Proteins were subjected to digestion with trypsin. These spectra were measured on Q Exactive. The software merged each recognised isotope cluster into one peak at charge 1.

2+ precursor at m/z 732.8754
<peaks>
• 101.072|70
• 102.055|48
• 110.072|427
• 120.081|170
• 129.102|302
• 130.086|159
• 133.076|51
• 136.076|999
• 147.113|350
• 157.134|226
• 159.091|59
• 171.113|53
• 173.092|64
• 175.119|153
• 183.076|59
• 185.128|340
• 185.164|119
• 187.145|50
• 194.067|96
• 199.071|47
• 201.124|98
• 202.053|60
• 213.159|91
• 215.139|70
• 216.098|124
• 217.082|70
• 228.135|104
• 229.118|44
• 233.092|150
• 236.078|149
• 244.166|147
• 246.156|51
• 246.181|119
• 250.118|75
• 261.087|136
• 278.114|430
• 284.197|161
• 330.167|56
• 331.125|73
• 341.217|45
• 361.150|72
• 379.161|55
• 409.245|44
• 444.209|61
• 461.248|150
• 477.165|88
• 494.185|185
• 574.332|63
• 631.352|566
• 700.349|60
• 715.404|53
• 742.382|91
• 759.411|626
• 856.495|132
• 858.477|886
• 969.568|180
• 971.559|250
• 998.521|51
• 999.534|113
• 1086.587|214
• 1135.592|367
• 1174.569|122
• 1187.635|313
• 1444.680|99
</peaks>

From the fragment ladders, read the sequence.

Precursor at m/z 732.8754 and 2+, hence neutral mass 1463.736 Da.

y ions: C-terminus first, starting mass water plus a proton (19.018):
y1 175.119: +156.101 = R
y2 246.156: +71.037 = A
y4 461.248: +215.092 = tentatively N + T, or Q + S, order unknown
y5 574.332: +113.084 = L/I
y6 631.352: +57.020 = G
y7 759.411: +128.059 = Q
y8 858.477: +99.066 = V
y9 971.559: +113.082 = L/I
y10 1086.587: +115.028 = D
y11 1187.635: +101.048 = T
Mass difference, last y ion to MH+: 277.11 = tentatively N + Y, order unknown

b ladder as read from the N-terminus, with a proton (1.007) as the base:
b2 278.114: +277.107 = tentatively N + Y, order unknown
b3 379.161: +101.047 = T
b4 494.185: +115.024 = D

Reading, N- to C-terminus: <277.107>TDLVQGL<215.092>AR (unresolved stretches are given as masses). Read L as L or I.

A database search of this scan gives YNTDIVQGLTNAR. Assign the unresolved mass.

Gap 277.107 -> YN (277.106)
Gap 215.092 -> TN (215.091)
The peptide's calculated mass is 1463.737 Da.

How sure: 99%
Peak annotations:
* 101.072 = immonium Q
* 136.076 = immonium Y
* 171.113 = internal-GL
* 175.119 = y1
* 185.164 = internal-IV-CO
* 187.145 = internal-LT-CO
* 199.071 = internal-TD-H2O
* 201.124 = internal-DI-CO
* 213.159 = internal-IV
* 215.139 = internal-LT
* 216.098 = internal-NT
* 217.082 = internal-TD
* 228.135 = internal-VQ
* 229.118 = internal-DI
* 246.156 = y2
* 250.118 = a2
* 261.087 = b2-NH3
* 278.114 = b2
* 330.167 = internal-TDI
* 331.125 = internal-NTD
* 341.217 = internal-IVQ
* 361.150 = b3-H2O
* 379.161 = b3
* 444.209 = internal-NTDI
* 461.248 = y4
* 477.165 = b4-NH3
* 494.185 = b4
* 574.332 = y5
* 631.352 = y6
* 742.382 = y7-NH3
* 759.411 = y7
* 858.477 = y8
* 971.559 = y9
* 1086.587 = y10
* 1187.635 = y11